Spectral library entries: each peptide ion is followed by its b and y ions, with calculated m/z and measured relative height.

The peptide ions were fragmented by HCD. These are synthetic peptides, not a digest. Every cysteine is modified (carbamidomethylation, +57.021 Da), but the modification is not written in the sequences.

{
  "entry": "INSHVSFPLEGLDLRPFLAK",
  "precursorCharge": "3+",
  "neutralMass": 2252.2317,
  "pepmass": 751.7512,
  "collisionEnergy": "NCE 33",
  "peak_list": [[147.11,100,"y1"],[218.15,23,"y2"],[228.13,17,"b2"],[315.17,17,"b3"],[422.77,22,"y7++"],[452.23,31,"b4"],[551.29,27,"b5"],[734.93,47,"y13++"],[785.39,29,"b7"],[844.54,25,"y7"],[851.98,16,"y15++"],[959.57,25,"y8"],[1070.58,19,"y19++"],[1129.67,27,"y10"],[1258.72,28,"y11"],[1468.85,18,"y13"]]
}

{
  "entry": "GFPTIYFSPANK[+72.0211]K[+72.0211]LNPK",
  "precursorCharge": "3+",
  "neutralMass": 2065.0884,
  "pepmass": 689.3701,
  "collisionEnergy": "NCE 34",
  "peak_list": [[147.11,32,"y1"],[205.10,13,"b2"],[244.17,100,"y2"],[358.21,60,"y3"],[436.27,8,"y6++"],[471.29,48,"y4"],[577.33,41,"y9++"],[620.85,15,"y10++"],[671.41,64,"y5"],[871.52,34,"y6"],[985.57,62,"y7"],[1056.60,24,"y8"],[1153.66,48,"y9"],[1240.69,21,"y10"],[1387.76,15,"y11"]]
}

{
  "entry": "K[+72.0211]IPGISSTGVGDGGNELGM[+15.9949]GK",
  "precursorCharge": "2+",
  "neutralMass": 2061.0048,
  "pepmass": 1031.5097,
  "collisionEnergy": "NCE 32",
  "peak_list": [[147.11,3,"y1"],[204.13,3,"y2"],[314.21,16,"b2"],[351.17,1,"y3"],[408.19,9,"y4"],[411.26,1,"b3"],[468.28,3,"b4"],[521.28,4,"y5"],[581.37,6,"b5"],[650.32,1,"y6"],[668.40,1,"b6"],[741.33,1,"y16++"],[755.43,1,"b7"],[856.48,1,"b8"],[874.91,100,"y19++"],[878.40,12,"y9"],[913.50,1,"b9"],[993.43,3,"y10"],[1012.57,1,"b10"],[1050.45,19,"y11"],[1149.52,3,"y12"],[1184.62,2,"b12"],[1206.54,7,"y13"],[1241.64,1,"b13"],[1307.59,5,"y14"],[1394.62,2,"y15"],[1481.65,13,"y16"],[1651.76,2,"y18"],[1654.83,1,"b17"],[1711.85,1,"b18"],[1748.81,18,"y19"]]
}

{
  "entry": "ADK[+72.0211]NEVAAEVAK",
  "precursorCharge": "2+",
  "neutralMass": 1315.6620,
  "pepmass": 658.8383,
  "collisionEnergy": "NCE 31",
  "peak_list": [[147.11,28,"y1"],[187.07,8,"b2"],[218.15,32,"y2"],[317.22,27,"y3"],[387.19,100,"b3"],[436.21,1,"b8++"],[446.26,17,"y4"],[501.23,7,"b4"],[517.30,27,"y5"],[565.81,9,"y10++"],[588.34,68,"y6"],[623.32,1,"y11++"],[630.27,19,"b5"],[687.40,48,"y7"],[729.34,5,"b6"],[800.38,1,"b7"],[816.45,41,"y8"],[871.42,3,"b8"],[930.49,64,"y9"],[1099.53,2,"b10"],[1130.61,4,"y10"]]
}

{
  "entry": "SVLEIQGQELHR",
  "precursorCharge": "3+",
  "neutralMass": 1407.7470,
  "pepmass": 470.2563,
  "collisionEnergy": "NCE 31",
  "peak_list": [[156.59,2,"y2++"],[175.12,77,"y1"],[187.11,97,"b2"],[300.19,12,"b3"],[312.18,56,"y2"],[425.26,48,"y3"],[434.23,45,"y7++"],[490.77,44,"y8++"],[554.30,25,"y4"],[555.29,33,"y9++"],[611.83,50,"y10++"],[682.36,9,"y5"],[739.38,100,"y6"],[867.44,48,"y7"],[980.53,22,"y8"]]
}

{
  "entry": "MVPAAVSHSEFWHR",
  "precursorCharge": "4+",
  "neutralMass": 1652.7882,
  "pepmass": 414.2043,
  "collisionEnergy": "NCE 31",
  "peak_list": [[156.59,1,"y2++"],[175.12,75,"y1"],[231.12,60,"b2"],[312.18,29,"y2"],[323.17,4,"y4++"],[328.17,7,"b3"],[333.49,6,"y7+++"],[387.69,3,"y5++"],[419.20,9,"y10+++"],[431.20,8,"y6++"],[440.72,3,"b9++"],[442.88,17,"y11+++"],[470.24,6,"b5"],[475.23,98,"y12+++"],[498.26,24,"y3"],[499.73,20,"y7++"],[508.26,4,"y13+++"],[543.25,42,"y8++"],[592.78,15,"y9++"],[628.30,66,"y10++"],[645.33,25,"y4"],[663.82,100,"y11++"],[774.37,29,"y5"],[861.40,58,"y6"],[998.46,9,"y7"],[1009.48,1,"b10"],[1085.49,17,"y8"],[1184.56,4,"y9"]]
}

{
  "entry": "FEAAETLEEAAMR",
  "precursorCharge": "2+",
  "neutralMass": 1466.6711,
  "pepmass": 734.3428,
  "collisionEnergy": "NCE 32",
  "peak_list": [[175.12,89,"y1"],[277.12,100,"b2"],[306.16,6,"y2"],[348.16,63,"b3"],[377.20,1,"y3"],[410.21,12,"y7++"],[419.19,5,"b4"],[448.23,32,"y4"],[548.24,2,"b5"],[577.28,27,"y5"],[706.32,72,"y6"],[762.37,5,"b7"],[819.40,33,"y7"],[920.45,40,"y8"],[1049.49,61,"y9"],[1091.49,1,"b10"],[1120.53,21,"y10"],[1191.57,55,"y11"],[1320.61,1,"y12"]]
}

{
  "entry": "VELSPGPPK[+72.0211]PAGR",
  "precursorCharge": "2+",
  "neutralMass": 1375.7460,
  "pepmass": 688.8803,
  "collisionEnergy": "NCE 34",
  "peak_list": [[175.12,11,"y1"],[229.12,41,"b2"],[232.14,2,"y2"],[303.18,8,"y3"],[342.20,10,"b3"],[349.20,3,"y6++"],[397.73,66,"y7++"],[400.23,18,"y4"],[426.24,8,"y8++"],[429.23,5,"b4"],[474.77,49,"y9++"],[518.28,8,"y10++"],[600.35,2,"y5"],[639.35,2,"y12++"],[680.36,1,"b7"],[697.40,18,"y6"],[777.41,2,"b8"],[794.45,20,"y7"],[851.47,23,"y8"],[948.53,100,"y9"],[1035.56,21,"y10"],[1148.64,12,"y11"]]
}

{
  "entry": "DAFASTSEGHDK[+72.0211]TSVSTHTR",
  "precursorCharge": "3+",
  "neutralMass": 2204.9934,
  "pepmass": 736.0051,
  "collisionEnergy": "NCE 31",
  "peak_list": [[175.12,71,"y1"],[187.07,35,"b2"],[257.64,3,"y4++"],[276.17,28,"y2"],[334.14,71,"b3"],[405.18,20,"b4"],[413.23,9,"y3"],[502.21,5,"b10++"],[514.27,11,"y4"],[601.31,57,"y5"],[602.30,35,"y10++"],[670.83,8,"y11++"],[699.34,42,"y12++"],[763.86,12,"y13++"],[787.41,22,"y7"],[807.38,34,"y14++"],[857.90,45,"y15++"],[888.45,6,"y8"],[897.39,16,"b17++"],[901.42,100,"y16++"],[936.94,69,"y17++"],[1010.47,15,"y18++"],[1203.60,20,"y10"],[1318.55,4,"b12"],[1397.68,1,"y12"]]
}

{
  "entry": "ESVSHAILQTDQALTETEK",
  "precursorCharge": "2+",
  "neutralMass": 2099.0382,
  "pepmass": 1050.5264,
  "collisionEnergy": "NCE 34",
  "peak_list": [[147.11,31,"y1"],[377.20,37,"y3"],[506.25,13,"y4"],[540.24,37,"b5"],[607.29,66,"y5"],[611.28,100,"b6"],[690.84,14,"b13++"],[720.38,25,"y6"],[724.36,43,"b7"],[837.45,21,"b8"],[919.47,18,"y8"],[965.51,25,"b9"],[1034.50,25,"y9"],[1135.55,23,"y10"],[1263.61,26,"y11"],[1309.64,15,"b12"],[1376.69,54,"y12"],[1380.68,29,"b13"],[1489.77,24,"y13"],[1560.81,31,"y14"]]
}

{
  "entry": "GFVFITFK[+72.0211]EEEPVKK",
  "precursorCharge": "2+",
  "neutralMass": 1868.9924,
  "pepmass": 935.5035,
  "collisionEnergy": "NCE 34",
  "peak_list": [[147.11,17,"y1"],[205.10,65,"b2"],[275.21,19,"y2"],[304.17,100,"b3"],[451.23,26,"b4"],[471.33,60,"y4"],[564.32,4,"b5"],[600.37,7,"y5"],[653.85,6,"y10++"],[665.37,6,"b6"],[710.39,5,"y11++"],[729.41,8,"y6"],[858.46,23,"y7"],[1058.57,33,"y8"],[1205.64,33,"y9"],[1306.69,92,"y10"],[1419.77,28,"y11"],[1566.84,23,"y12"]]
}

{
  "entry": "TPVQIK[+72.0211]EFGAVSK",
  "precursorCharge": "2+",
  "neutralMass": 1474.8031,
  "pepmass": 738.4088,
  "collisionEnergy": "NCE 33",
  "peak_list": [[147.11,31,"y1"],[199.11,74,"b2"],[234.14,83,"y2"],[298.18,50,"b3"],[333.21,31,"y3"],[404.25,15,"y4"],[426.23,74,"b4"],[461.27,35,"y5"],[469.25,3,"y8++"],[536.79,7,"b9++"],[539.32,19,"b5"],[572.31,4,"b10++"],[589.82,10,"y10++"],[608.34,57,"y6"],[687.89,23,"y12++"],[737.38,56,"y7"],[739.43,11,"b6"],[868.48,13,"b7"],[937.50,100,"y8"],[1015.55,5,"b8"],[1050.58,83,"y9"],[1072.57,9,"b9"],[1143.60,14,"b10"],[1178.64,60,"y10"],[1242.67,4,"b11"],[1277.71,34,"y11"],[1374.76,4,"y12"]]
}

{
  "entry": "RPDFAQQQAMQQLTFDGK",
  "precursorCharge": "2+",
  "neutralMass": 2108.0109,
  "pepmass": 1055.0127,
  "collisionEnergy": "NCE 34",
  "peak_list": [[147.11,31,"y1"],[204.13,94,"y2"],[254.16,31,"b2"],[319.16,72,"y3"],[369.19,41,"b3"],[466.23,45,"y4"],[521.76,48,"b9++"],[567.28,53,"y5"],[587.28,21,"b10++"],[651.31,24,"b11++"],[680.36,46,"y6"],[715.34,44,"b12++"],[715.35,44,"b6"],[843.41,27,"b7"],[971.47,29,"b8"],[1042.51,61,"b9"],[1067.52,22,"y9"],[1173.55,100,"b10"],[1301.61,56,"b11"],[1429.66,26,"b12"],[1542.75,51,"b13"]]
}